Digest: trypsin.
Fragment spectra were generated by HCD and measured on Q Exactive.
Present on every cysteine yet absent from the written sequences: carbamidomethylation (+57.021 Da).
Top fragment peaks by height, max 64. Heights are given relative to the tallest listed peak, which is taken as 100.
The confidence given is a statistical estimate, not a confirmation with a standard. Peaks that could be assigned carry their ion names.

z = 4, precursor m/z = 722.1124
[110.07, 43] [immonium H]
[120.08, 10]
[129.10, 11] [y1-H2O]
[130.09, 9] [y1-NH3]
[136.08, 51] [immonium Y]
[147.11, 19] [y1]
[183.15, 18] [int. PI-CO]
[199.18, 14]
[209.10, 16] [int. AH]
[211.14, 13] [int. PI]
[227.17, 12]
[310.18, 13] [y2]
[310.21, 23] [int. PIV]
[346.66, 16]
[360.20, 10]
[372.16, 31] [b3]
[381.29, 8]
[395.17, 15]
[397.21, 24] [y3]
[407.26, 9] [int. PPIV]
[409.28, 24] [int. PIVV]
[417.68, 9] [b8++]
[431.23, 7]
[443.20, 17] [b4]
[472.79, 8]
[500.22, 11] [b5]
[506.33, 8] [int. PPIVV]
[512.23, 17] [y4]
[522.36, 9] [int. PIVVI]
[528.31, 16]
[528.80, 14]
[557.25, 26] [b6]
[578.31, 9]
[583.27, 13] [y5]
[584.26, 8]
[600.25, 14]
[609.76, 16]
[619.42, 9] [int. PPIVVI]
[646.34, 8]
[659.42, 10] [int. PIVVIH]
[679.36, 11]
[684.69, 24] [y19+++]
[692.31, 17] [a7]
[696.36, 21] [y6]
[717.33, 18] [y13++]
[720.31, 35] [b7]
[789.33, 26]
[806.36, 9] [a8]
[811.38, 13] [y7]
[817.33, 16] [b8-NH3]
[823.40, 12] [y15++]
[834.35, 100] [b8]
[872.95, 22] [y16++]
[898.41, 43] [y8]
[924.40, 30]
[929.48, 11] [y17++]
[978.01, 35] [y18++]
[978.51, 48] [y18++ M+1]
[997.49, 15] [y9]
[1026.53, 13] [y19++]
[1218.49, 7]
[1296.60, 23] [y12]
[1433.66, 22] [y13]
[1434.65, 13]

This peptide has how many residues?
The peptide is 27 residues long.

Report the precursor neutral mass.
In daltons, 2884.420, from (m/z − 1.00728) × 4.

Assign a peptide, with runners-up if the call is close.
YAHAGGYNPPIVVIHGNQVSDLADSYK
Estimated confidence: almost certain, 99%
Other candidates: -

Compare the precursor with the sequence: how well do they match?
Error +2.1 ppm vs. calculated m/z 722.1109.